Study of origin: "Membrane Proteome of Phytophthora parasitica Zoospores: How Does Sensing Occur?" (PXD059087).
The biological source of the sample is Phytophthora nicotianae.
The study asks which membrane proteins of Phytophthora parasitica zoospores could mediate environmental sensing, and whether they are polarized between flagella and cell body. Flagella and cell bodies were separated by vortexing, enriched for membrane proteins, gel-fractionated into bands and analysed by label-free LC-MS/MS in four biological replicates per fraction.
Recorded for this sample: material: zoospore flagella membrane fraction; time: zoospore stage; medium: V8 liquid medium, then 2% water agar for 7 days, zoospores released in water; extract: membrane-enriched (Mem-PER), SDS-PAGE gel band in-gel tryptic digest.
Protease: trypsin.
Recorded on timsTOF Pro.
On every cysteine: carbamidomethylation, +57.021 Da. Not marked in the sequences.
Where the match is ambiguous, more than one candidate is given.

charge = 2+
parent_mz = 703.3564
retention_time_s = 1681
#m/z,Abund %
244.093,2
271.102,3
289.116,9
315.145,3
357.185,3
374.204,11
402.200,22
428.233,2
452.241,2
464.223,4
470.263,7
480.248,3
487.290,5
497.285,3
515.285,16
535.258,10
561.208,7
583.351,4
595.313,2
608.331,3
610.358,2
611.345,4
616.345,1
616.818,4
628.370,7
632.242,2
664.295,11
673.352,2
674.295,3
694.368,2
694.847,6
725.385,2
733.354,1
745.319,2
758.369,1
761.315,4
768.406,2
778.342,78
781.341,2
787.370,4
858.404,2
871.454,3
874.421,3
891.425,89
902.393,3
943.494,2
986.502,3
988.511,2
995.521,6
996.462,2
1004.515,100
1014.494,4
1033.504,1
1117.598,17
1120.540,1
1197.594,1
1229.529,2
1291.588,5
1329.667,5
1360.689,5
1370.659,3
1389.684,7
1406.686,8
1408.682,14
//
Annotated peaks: 244.093 (int. NE) | 271.102 (b3-H2O) | 289.116 (b3) | 374.204 (a4) | 402.200 (b4) | 464.223 (y4) | 470.263 (int. LLNE) | 487.290 (a5) | 515.285 (b5) | 535.258 (y5) | 610.358 (b6-H2O) | 611.345 (b6-NH3) | 628.370 (b6) | 664.295 (y6) | 694.847 (p-NH3²⁺) | 725.385 (b7-NH3) | 761.315 (y7-NH3) | 778.342 (y7) | 871.454 (b8) | 891.425 (y8) | 986.502 (y9-H2O) | 1004.515 (y9) | 1117.598 (y10)
Call: SSNILLNEAMDAK (confidence 99%)
PTMs: none | Molecular formula: C58H100N16O22S | Calculated monoisotopic mass: 1404.6919 Da | Share of listed intensity explained: 76% | Backbone bonds with an ion: 7 of 12 | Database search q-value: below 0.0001